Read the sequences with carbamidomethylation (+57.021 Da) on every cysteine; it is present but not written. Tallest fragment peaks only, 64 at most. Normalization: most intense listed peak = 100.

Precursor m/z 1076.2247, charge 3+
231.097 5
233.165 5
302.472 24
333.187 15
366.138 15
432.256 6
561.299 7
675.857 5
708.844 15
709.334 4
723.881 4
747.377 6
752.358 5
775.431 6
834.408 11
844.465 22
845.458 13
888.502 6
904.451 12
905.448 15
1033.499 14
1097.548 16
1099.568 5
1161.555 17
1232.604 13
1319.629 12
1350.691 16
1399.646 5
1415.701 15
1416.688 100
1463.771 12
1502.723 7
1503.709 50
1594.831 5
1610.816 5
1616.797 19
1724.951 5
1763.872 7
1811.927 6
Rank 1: LTGKIDFLNNYALFLSPSAQQASWQ(deam)VSAR [firm]
Modified residues: deamidation on Q25
Precursor error: +2.0 ppm
Protein's organism: Homo sapiens
Matched peaks:
m/z 333.187: y3
m/z 432.256: y4
m/z 561.299: y5
m/z 747.377: y6
m/z 834.408: y7
m/z 905.448: y8
m/z 1033.499: y9
m/z 1161.555: y10
m/z 1232.604: y11
m/z 1319.629: y12
m/z 1416.688: y13
m/z 708.844: y13^2
m/z 1503.709: y14
m/z 752.358: y14^2
m/z 1616.797: y15
m/z 1763.872: y16
m/z 775.431: b7
m/z 888.502: b8
m/z 1350.691: b12
m/z 675.857: b12^2
m/z 1463.771: b13
m/z 1399.646: y13-17
m/z 1099.568: b10-17
m/z 723.881: b13-17^2

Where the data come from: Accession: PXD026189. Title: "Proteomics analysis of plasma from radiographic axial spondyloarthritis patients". Taxonomy: Homo sapiens. Recorded for this sample: material: depleted plasma; treatment: adalimumab; clinical group: axial spondyloarthritis, responder. Protein digestion was performed with trypsin. Spectra from Q Exactive HF.